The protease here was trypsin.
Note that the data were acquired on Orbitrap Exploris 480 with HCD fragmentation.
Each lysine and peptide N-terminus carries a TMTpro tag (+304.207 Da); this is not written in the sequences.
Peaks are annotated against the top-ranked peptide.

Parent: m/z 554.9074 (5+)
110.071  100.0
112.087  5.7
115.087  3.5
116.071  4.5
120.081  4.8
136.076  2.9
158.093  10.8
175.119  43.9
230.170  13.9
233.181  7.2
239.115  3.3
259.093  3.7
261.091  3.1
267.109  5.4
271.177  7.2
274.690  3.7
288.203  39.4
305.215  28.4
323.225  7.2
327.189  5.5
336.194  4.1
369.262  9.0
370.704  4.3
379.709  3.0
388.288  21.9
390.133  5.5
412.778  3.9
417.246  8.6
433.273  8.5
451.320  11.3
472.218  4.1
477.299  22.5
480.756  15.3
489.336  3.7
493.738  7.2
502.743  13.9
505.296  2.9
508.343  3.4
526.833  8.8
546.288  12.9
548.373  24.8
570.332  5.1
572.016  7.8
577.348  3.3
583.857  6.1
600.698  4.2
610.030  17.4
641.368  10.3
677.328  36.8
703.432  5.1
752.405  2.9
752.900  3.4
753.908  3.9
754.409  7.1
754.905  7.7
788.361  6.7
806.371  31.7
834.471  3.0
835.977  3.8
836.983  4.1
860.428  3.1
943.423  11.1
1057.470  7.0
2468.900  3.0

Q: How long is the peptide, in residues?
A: 15 residues in total.

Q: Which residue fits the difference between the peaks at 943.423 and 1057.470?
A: They sit 114.047 apart, and that matches asparagine (N) (residue mass 114.043).

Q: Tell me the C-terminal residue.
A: Residue: arginine (R).

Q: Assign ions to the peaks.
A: 175.12 y1 +R, 288.20 y2 +I, 417.25 y3 +E, 546.29 y4 +E, 677.33 y5 +M, 806.37 y6 +E, 943.42 y7 +H, 472.22 y7++, 1057.47 y8 +N, 369.26 b1++ +K, 412.78 b2++ +S, 477.30 b3++ +E, 526.83 b4++ +V, 583.86 b5++ +N, 641.37 b6++ +D, 572.02 b7+++ +K, 610.03 b8+++ +N, 158.09 y1-NH3, 271.18 y2-NH3, 788.36 y6-H2O, 239.12 int(HE-CO), 259.09 int(EE), 261.09 int(EM), 267.11 int(HE), 390.13 int(EME), 110.07 immonium H, 112.09 immonium R-NH3, 305.22 intact tag

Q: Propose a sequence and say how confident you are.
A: KSEVNDKNHEMEEIR
Chance of being right: 99%

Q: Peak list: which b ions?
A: b1, b2, b3, b4, b5, b6, b7 and b8.

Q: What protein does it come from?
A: Structural maintenance of chromosomes protein 1A (SMC1A, Q14683), residues 881 to 895.